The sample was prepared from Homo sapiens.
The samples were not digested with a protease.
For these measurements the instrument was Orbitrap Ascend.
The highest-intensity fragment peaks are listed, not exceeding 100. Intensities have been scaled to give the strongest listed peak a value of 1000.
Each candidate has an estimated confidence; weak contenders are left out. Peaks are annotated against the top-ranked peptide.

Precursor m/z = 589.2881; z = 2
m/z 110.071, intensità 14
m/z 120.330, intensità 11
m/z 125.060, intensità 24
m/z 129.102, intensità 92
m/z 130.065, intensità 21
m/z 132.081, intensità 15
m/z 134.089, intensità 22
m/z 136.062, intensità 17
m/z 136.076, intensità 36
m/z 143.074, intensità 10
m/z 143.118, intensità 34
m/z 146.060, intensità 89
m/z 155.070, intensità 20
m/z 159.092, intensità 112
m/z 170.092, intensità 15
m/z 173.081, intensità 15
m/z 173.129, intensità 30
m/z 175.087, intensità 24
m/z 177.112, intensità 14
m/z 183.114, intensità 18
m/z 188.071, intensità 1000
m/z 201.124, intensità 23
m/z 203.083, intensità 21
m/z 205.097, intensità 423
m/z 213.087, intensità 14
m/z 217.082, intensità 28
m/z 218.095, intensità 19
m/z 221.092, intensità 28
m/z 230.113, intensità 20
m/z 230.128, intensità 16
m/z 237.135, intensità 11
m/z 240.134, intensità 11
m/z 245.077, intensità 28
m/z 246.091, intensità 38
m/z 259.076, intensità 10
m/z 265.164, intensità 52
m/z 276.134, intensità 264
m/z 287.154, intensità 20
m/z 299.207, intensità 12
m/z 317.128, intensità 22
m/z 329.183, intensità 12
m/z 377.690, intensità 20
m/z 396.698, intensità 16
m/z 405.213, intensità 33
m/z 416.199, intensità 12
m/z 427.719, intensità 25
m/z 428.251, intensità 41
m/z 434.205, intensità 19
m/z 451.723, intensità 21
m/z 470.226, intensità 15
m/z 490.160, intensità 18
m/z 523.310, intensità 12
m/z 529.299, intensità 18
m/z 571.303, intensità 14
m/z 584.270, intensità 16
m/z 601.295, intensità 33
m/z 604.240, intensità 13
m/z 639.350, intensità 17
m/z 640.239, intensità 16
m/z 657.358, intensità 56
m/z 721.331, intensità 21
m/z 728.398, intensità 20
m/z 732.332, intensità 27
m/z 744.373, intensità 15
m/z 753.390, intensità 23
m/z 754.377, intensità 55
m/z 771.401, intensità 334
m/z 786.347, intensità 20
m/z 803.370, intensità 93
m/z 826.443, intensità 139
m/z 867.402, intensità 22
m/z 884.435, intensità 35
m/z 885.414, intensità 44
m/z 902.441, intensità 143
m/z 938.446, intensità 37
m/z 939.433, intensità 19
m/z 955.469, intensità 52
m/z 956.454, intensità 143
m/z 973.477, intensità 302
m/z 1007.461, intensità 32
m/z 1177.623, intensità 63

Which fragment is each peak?
205.10 y1; 276.13 y2; 1007.46 y8; 299.21 b3; 428.25 b4; 529.30 b5; 657.36 b6; 329.18 b6²⁺; 771.40 b7; 902.44 b8; 451.72 b8²⁺; 973.48 b9; 639.35 b6-H2O; 753.39 b7-H2O; 754.38 b7-NH3; 377.69 b7-NH3²⁺; 884.44 b8-H2O; 885.41 b8-NH3; 955.47 b9-H2O; 956.45 b9-NH3; 143.12 a2; 218.10 internal-NM-CO; 230.11 internal-TQ; 246.09 internal-NM; 317.13 internal-NMA; 159.09 imm(W)

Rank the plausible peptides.
GLKETQNMAW (firm, 99%)